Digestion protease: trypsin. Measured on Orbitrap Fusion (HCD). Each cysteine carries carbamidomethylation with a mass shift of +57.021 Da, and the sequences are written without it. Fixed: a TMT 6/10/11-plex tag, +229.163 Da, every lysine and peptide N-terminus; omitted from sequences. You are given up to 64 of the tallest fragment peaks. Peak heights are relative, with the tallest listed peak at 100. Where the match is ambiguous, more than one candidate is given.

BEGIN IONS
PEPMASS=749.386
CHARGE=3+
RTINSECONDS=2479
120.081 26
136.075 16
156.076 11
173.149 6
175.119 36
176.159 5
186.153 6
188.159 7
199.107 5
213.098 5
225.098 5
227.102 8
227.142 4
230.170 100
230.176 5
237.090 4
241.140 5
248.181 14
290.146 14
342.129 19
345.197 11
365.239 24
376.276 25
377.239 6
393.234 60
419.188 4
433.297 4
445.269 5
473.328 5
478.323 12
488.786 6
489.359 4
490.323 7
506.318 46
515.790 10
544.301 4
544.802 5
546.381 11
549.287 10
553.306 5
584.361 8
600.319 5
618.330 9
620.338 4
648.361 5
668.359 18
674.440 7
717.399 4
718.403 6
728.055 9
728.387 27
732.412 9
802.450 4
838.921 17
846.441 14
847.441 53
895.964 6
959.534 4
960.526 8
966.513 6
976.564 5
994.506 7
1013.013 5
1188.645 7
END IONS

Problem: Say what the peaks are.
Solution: 230.17 = whole tag | 393.23 = b1 | 847.44 = b5 | 506.32 = b2 | 175.12 = y1 | 120.08 = F immonium | 365.24 = a1 | 342.13 = internal PED | 136.08 = Y immonium | 290.15 = y2 | 478.32 = a2 | 728.06 = p-CH4SO+++ | 732.41 = b4 | 227.10 = internal PE | 994.51 = b6 | 1188.65 = y8-CH4SO | 966.51 = a6 | 488.79 = y6++ | 445.27 = y5++ | 553.31 = y7++ | 199.11 = internal PE-CO | 544.80 = y7-H2O++ M+1 | 976.56 = y6 | 959.53 = y6-NH3 | 544.30 = y7-H2O++ | 419.19 = y3

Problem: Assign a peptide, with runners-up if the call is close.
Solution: YLPEDFM(+15.99)ESLKEDR
Certainty: almost certain, 99%

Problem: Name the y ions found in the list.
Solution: y1, y2, y3, y5, y6 and y7.